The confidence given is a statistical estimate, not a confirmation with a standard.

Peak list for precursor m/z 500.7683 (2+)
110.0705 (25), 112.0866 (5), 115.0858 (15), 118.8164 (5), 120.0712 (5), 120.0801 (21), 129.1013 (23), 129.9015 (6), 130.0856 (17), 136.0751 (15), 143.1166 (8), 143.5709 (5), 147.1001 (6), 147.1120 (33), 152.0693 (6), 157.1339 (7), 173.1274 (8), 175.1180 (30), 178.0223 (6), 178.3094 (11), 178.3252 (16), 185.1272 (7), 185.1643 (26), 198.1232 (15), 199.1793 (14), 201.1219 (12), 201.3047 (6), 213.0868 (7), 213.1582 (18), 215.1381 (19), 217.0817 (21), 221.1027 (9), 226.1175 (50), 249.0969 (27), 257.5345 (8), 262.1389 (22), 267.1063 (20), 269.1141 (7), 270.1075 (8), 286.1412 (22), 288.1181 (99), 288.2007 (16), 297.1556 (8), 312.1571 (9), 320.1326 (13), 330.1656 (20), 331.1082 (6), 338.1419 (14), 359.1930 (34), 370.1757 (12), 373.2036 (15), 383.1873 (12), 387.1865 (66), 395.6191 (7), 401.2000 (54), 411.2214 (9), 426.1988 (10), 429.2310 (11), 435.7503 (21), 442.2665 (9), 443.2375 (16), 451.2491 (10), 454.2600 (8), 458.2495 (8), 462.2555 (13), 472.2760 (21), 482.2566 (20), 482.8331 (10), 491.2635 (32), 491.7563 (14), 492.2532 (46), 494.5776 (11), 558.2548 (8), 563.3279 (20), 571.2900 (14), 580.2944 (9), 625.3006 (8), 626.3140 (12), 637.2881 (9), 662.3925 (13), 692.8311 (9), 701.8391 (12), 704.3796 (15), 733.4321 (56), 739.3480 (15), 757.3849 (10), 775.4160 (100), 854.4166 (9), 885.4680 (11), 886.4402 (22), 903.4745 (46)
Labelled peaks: [(147.1120, "y1 +K"), (262.1389, "y2 +D"), (462.2555, "y4 +SL"), (704.3796, "y6 +EL"), (775.4160, "y7 +A"), (903.4745, "y8 +Q"), (226.1175, "b2 +PQ"), (297.1556, "b3 +A"), (426.1988, "b4 +E"), (626.3140, "b6 +LS"), (854.4166, "b8 +LD"), (129.1013, "y1-H2O"), (130.0856, "y1-NH3"), (885.4680, "y8-H2O"), (886.4402, "y8-NH3"), (443.2375, "y8-H2O 2+"), (198.1232, "a2"), (491.7563, "parent-H2O 2+"), (492.2532, "parent-NH3 2+"), (330.1656, "internal-ELS"), (401.2000, "internal-AELS"), (429.2310, "internal-LSLD")]
Candidates:
* PQAELSLDK	0.99
Modified residues: none | Molecular formula: C43H73N11O16 | Calculated monoisotopic mass: 999.5237 Da | Precursor mass error: -1.6 ppm | Explained intensity: 35% | Cleavages seen: 8 of 8 | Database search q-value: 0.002 | Neutral mass: 999.522 Da | Residues the ladder does not order: none

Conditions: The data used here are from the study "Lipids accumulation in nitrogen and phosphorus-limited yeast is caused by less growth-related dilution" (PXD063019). The study's record names Yarrowia lipolytica and Rhodotorula toruloides. Sample conditions: strain: IFO0880; material: cells; method: label-free data-dependent acquisition, Orbitrap Fusion Lumos. Digest: trypsin. Fragmentation was carried out by HCD.